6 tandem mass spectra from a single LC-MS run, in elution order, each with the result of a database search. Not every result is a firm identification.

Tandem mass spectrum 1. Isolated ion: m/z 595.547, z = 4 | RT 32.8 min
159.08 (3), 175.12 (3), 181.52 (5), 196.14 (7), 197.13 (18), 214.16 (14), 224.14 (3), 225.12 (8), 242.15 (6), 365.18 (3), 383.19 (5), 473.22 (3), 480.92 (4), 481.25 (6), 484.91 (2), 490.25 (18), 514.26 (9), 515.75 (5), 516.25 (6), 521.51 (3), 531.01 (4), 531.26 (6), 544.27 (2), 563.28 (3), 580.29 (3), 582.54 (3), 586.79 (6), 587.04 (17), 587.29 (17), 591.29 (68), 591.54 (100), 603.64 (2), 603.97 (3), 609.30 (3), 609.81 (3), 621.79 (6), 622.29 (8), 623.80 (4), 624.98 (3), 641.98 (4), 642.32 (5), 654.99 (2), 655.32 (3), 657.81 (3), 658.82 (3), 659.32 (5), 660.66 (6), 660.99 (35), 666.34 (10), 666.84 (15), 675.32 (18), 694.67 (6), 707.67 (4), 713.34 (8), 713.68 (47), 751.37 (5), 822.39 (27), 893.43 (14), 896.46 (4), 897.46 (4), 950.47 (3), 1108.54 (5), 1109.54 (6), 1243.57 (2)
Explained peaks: {"175.12": "y1 +R", "490.25": "y4 +PSM", "675.32": "y6 +GQ", "822.39": "y7 +F", "893.43": "y8 +A", "515.75": "y9^2 +H", "621.79": "y11^2 +PD", "660.66": "y18^3", "713.34": "y20^3 +GT", "242.15": "b2 +QL", "473.22": "y4-NH3", "224.14": "b2-H2O", "225.12": "b2-NH3", "383.19": "b4-NH3", "666.34": "b13-H2O^2", "214.16": "a2", "591.29": "prec-NH3^4", "516.25": "y9^2+i", "591.54": "prec-NH3^4+i", "622.29": "y11^2+i", "666.84": "b13-H2O^2+i"}
Rank 1: QLGTGDRPQLAPDHAFGQPSMR, probable, 90%

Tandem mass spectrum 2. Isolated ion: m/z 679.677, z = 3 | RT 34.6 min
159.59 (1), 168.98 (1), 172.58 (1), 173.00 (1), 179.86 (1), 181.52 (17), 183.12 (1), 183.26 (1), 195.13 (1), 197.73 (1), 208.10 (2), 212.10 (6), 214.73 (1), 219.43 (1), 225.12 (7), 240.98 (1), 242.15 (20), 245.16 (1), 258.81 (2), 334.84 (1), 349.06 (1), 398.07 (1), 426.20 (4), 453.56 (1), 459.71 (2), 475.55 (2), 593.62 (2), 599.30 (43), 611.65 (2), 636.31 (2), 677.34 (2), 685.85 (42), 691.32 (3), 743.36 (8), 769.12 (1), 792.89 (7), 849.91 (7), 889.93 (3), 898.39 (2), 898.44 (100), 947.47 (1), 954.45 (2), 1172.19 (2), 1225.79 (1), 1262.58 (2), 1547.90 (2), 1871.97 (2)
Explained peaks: {"691.32": "y6", "685.85": "y12^2", "743.36": "y13^2 +D", "792.89": "y14^2 +V", "849.91": "y15^2 +N", "898.44": "y16^2 +P", "599.30": "y16^3", "242.15": "b2 +LQ", "677.34": "y12-NH3^2", "889.93": "y16-NH3^2", "225.12": "b2-NH3", "212.10": "internal PN", "426.20": "internal PNVD"}
Rank 1: LQPNVDPSRLPEGQEMAR, probable, 90%

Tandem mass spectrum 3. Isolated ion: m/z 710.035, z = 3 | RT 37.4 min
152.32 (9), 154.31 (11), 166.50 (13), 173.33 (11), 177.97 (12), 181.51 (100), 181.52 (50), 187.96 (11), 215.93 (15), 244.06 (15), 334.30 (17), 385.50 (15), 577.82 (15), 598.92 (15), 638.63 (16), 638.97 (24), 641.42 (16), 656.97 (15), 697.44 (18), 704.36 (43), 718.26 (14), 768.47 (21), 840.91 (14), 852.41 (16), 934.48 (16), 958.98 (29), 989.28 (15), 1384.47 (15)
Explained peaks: {"697.44": "y7", "768.47": "y8 +A", "577.82": "y12^2", "840.91": "b16-H2O^2", "704.36": "prec-NH3^3"}
Rank 1: IVC[+57.0215]SQEKEPMGTAGPLALAR, possible, 60%; none of these, possible, 40%

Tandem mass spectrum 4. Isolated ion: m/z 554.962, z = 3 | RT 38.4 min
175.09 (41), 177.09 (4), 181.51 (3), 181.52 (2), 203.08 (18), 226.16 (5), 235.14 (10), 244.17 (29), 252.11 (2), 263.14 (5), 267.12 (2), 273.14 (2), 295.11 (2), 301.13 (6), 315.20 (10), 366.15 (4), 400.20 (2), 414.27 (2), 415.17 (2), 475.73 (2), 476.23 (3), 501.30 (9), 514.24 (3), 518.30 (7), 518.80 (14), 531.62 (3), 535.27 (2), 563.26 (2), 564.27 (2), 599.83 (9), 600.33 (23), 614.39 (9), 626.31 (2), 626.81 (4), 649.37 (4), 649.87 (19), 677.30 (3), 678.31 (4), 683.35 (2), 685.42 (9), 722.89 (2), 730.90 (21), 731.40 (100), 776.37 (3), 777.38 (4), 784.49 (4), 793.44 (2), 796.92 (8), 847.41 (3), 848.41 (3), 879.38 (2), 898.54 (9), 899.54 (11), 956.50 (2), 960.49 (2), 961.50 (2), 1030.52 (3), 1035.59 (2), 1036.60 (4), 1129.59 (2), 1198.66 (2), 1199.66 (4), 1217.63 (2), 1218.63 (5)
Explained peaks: {"244.17": "y2 +PK", "315.20": "y3 +A", "414.27": "y4 +V", "501.30": "y5 +S", "614.39": "y6 +L", "685.42": "y7 +A", "784.49": "y8 +V", "898.54": "y9 +N", "1035.59": "y10 +H", "518.30": "y10^2", "1198.66": "y11 +Y", "599.83": "y11^2", "649.37": "y12^2 +V", "730.90": "y13^2 +Y", "203.08": "b2 +AM", "366.15": "b3 +Y", "879.38": "b7", "226.16": "y2-H2O", "175.09": "a2", "400.20": "internal VYH", "415.17": "internal YHN", "514.24": "internal VYHN", "563.26": "internal YVYH"}
Rank 1: AMYVYHNVALSVAPK, confident, 99%

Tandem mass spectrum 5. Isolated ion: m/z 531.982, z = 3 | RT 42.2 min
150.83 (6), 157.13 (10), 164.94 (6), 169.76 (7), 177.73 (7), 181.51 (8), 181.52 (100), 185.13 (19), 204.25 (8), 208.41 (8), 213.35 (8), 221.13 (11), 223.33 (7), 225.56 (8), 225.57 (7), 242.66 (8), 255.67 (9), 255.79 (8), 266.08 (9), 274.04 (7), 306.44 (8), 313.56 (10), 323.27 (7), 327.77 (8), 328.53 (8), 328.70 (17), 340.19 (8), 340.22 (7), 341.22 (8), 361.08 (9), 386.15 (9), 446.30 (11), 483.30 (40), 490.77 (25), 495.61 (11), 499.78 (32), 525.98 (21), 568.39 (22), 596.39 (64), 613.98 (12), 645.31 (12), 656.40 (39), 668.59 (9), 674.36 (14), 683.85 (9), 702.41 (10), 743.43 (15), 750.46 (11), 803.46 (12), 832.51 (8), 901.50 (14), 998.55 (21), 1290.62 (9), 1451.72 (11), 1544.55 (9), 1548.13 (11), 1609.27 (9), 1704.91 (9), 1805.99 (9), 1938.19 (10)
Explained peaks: {"656.40": "y6", "328.70": "y6^2", "743.43": "y7 +S", "901.50": "y9 +GT", "998.55": "y10 +P", "499.78": "y10^2", "483.30": "b4", "596.39": "b5 +L", "750.46": "b7 +PG", "490.77": "y10-H2O^2", "568.39": "a5", "525.98": "prec-H2O^3", "340.19": "internal PEL", "341.22": "internal VQL"}
Rank 1: VRVQLPGTSPELLGK, probable, 90%

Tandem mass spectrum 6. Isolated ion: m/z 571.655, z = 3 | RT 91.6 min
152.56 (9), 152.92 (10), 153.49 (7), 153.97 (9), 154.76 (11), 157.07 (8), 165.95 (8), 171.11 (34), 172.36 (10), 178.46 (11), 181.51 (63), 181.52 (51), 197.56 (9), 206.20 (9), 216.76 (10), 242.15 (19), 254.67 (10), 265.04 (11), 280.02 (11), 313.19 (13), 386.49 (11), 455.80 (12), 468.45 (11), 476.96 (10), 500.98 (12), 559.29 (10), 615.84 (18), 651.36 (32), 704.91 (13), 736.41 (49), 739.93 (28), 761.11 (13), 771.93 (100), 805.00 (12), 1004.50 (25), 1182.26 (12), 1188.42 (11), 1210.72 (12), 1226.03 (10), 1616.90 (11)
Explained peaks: {"1004.50": "y8", "559.29": "y9^2 +L", "615.84": "y10^2 +L", "651.36": "y11^2 +A", "736.41": "y13^2 +GL", "771.93": "y14^2 +A", "171.11": "b2 +AV", "242.15": "b3 +A", "739.93": "y14-CH4SO^2", "313.19": "internal AGLA"}
Rank 1: AVAGLALLHM[+15.9949]FGDLLR, probable, 90%

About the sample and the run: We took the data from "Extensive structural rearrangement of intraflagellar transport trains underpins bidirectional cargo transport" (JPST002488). The sample was obtained from Chlamydomonas reinhardtii. Recorded for this sample: strain: CC-4422 (dhc1b-3, mt+); genotype: dhc1b-3 temperature-sensitive dynein-2 heavy chain mutant; material: cilia; treatment: 34 °C for 10 hours, in situ DSSO cross-linking; medium: Tris-acetate-phosphate (TAP); extract: DSSO cross-linked peptides, size exclusion chromatography fraction; fraction: SEC C4. Enzyme used for proteolysis: trypsin. MS used: Orbitrap Eclipse.